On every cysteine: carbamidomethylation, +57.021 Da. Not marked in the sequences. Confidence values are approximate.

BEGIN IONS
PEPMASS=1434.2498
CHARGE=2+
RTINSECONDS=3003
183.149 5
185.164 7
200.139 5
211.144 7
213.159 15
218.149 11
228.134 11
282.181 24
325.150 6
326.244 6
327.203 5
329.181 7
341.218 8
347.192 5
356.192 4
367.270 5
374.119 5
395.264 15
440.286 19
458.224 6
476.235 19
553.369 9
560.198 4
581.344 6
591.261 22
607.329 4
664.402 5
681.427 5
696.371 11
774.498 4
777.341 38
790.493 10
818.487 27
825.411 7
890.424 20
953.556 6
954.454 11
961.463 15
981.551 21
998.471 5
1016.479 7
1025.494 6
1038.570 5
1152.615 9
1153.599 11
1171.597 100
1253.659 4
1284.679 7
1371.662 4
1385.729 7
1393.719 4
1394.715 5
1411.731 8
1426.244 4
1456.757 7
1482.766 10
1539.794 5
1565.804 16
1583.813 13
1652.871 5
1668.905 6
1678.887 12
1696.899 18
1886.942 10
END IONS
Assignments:
- y2, 218.149
- y3, 347.192
- y4, 476.235
- y5, 591.261
- y6, 777.341
- y7, 890.424
- y8, 961.463
- y10, 1171.597
- y11, 1284.679
- y12, 1385.729
- y13, 1456.757
- y18, 1886.942
- b2, 213.159
- b3, 326.244
- b4, 440.286
- b5, 553.369
- b6, 681.427
- b7, 818.487
- b8, 981.551
- b9, 1038.570
- b10, 1152.615
- b11, 1253.659
- b13, 1411.731
- b14, 1482.766
- b15, 1583.813
- b16, 1696.899
- y2-H2O, 200.139
- y3-H2O, 329.181
- y4-H2O, 458.224
- b6-NH3, 664.402
- b13-H2O, 1393.719
- b13-NH3, 1394.715
- b15-H2O, 1565.804
- b16-H2O, 1678.887
- a2, 185.164
- a7, 790.493
- a8, 953.556
- a16, 1668.905
- internal IP-CO, 183.149
- internal IP, 211.144
- internal IN, 228.134
- internal PLA, 282.181
- internal IIN, 341.218
- internal NIQ, 356.192
- internal DEE, 374.119
- internal IPLA, 395.264
- internal WDEE, 560.198
- internal PLALW, 581.344
- internal PLALWD, 696.371
Top candidate: VIINIQHYGNTSAATIPLALWDEEAK
ID confidence: confident, 99%
PTMs: none; Precursor error: -0.5 ppm; Taxon: Prevotella intermedia; Residues whose order the peaks leave open: V1-I2, S12-A13, P17-L18, A25-K26

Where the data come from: Species of origin: Prevotella intermedia ATCC 25611 = DSM 20706. Recorded for this sample: strain: ATCC 25611; medium: brain-heart infusion and tryptic soy broth with hemin, vitamin K and cysteine; time: 24 h growth. Enzymatic digestion was performed using trypsin. Acquisition was done on Orbitrap Fusion Lumos.